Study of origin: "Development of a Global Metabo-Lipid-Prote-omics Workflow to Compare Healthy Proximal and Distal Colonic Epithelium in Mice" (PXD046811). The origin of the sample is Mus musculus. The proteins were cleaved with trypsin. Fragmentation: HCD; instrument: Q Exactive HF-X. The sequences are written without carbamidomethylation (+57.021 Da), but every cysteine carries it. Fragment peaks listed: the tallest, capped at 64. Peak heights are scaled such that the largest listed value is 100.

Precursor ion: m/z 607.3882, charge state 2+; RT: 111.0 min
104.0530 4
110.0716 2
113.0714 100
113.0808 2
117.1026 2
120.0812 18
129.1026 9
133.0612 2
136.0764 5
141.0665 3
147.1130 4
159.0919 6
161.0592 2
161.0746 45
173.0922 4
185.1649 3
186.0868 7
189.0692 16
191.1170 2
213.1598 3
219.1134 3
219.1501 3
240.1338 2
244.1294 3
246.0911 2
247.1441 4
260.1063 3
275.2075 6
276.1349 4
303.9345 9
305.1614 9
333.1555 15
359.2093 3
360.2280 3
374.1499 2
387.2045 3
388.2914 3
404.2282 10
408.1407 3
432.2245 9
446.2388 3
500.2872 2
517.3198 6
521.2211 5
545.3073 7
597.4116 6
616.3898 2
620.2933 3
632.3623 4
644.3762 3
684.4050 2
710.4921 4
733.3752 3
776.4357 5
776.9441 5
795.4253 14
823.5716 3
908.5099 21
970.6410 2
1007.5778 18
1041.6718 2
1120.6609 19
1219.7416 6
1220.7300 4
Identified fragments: 597.4116 -> y5, 710.4921 -> y6 +L, 823.5716 -> y7 +L, 970.6410 -> y8 +F, 1041.6718 -> y9 +A, 173.0922 -> b2 +TA, 244.1294 -> b3 +A, 120.0812 -> imm F
Candidates:
  TAAFLLPVIIR [strong]
Chemical formula: C59H100N14O13; Mass error: +2.0 ppm; Share of listed intensity explained: 9%; Backbone bonds with an ion: 5 of 10; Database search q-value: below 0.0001; From protein: Probable ATP-dependent RNA helicase DDX59 (Ddx59, Q9DBN9); Species: Mus musculus; Measured neutral mass: 1212.762 Da